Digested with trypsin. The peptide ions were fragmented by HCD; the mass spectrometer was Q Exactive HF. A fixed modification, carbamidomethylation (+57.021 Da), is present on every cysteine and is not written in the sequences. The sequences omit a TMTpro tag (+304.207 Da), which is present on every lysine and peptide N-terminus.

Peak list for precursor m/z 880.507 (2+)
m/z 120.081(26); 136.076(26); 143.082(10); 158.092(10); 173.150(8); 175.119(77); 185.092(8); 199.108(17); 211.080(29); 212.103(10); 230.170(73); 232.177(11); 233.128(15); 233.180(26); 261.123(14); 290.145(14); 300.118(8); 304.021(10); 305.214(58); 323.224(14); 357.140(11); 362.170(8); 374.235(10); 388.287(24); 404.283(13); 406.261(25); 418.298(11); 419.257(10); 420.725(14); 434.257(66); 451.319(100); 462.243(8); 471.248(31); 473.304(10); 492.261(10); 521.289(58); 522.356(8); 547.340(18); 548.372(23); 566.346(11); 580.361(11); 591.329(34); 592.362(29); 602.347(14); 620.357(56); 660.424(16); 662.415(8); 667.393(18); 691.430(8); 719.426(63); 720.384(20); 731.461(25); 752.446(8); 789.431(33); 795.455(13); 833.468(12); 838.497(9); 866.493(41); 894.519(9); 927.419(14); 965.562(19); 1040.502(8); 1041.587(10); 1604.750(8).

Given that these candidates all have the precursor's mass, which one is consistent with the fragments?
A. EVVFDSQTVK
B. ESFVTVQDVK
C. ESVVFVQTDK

C, ESVVFVQTDK. The number of matched b and y ions is 2 for A, 4 for B and 12 for C.

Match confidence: very high
Interpreted peaks:
m/z 451.32: y(1)
m/z 566.35: y(2)
m/z 667.39: y(3)
m/z 795.46: y(4)
m/z 894.52: y(5)
m/z 1041.59: y(6)
m/z 434.26: b(1)
m/z 521.29: b(2)
m/z 620.36: b(3)
m/z 719.43: b(4)
m/z 866.49: b(5)
m/z 965.56: b(6)
m/z 602.35: b(3)-H2O
m/z 406.26: a(1)
m/z 592.36: a(3)
m/z 691.43: a(4)
m/z 838.50: a(5)
m/z 120.08: F immonium
m/z 305.21: cleaved tag